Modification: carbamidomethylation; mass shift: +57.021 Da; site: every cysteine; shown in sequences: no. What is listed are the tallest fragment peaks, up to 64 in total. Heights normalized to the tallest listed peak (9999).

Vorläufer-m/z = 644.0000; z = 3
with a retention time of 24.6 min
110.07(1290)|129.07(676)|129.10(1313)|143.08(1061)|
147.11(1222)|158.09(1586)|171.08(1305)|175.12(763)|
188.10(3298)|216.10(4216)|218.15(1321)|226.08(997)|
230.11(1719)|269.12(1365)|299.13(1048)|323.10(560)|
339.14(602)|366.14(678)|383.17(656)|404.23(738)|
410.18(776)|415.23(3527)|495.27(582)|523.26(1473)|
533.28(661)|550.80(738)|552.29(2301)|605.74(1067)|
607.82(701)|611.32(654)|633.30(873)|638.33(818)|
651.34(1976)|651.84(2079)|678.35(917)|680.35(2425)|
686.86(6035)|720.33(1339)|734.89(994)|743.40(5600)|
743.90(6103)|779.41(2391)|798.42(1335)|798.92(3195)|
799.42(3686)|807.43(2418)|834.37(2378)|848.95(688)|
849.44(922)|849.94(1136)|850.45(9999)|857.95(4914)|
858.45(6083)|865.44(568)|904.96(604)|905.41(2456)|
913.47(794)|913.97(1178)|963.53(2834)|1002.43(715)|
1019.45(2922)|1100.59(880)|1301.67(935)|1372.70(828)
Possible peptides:
1) NTTQLASNHIAIQHPER - 99%
Modifications: none | Chemical formula: C81H132N28O27 | Error: -1.8 ppm | Explained intensity: 69% | Bond coverage: 11 of 16 | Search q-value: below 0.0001 | Neutral mass: 1928.978 Da | Residues whose order the peaks leave open: N1-T2, I12-E16
Interpreted peaks:
| m/z | ion |
|---|---|
| 110.07 | imm H |
| 158.09 | y1-NH3 |
| 175.12 | y1 |
| 188.10 | a2 |
| 216.10 | b2 |
| 230.11 | int. TQ |
| 299.13 | b3-H2O |
| 339.14 | int. SNH |
| 410.18 | int. ASNH |
| 550.80 | y9^2+ |
| 607.82 | y10^2+ |
| 611.32 | b6-H2O |
| 638.33 | parent-NH3^3+ |
| 651.34 | y11^2+ |
| 651.84 | y11^2+ M+1 |
| 678.35 | y12-NH3^2+ |
| 686.86 | y12^2+ |
| 734.89 | y13-NH3^2+ |
| 743.40 | y13^2+ |
| 743.90 | y13^2+ M+1 |
| 779.41 | y6 |
| 798.42 | y14-H2O^2+ |
| 798.92 | y14-NH3^2+ |
| 799.42 | y14-NH3^2+ M+1 |
| 807.43 | y14^2+ |
| 848.95 | y15-H2O^2+ |
| 849.44 | y15-NH3^2+ |
| 849.94 | y15-NH3^2+ M+1 |
| 850.45 | y7 |
| 857.95 | y15^2+ |
| 858.45 | y15^2+ M+1 |
| 963.53 | y8 |
| 1100.59 | y9 |
| 1301.67 | y11 |
| 1372.70 | y12 |

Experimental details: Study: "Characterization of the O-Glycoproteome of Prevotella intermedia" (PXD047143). Source organism: Prevotella intermedia ATCC 25611 = DSM 20706. Conditions of this sample: strain: ATCC 25611. The enzyme used for digestion was trypsin. The instrument used was Orbitrap Fusion Lumos.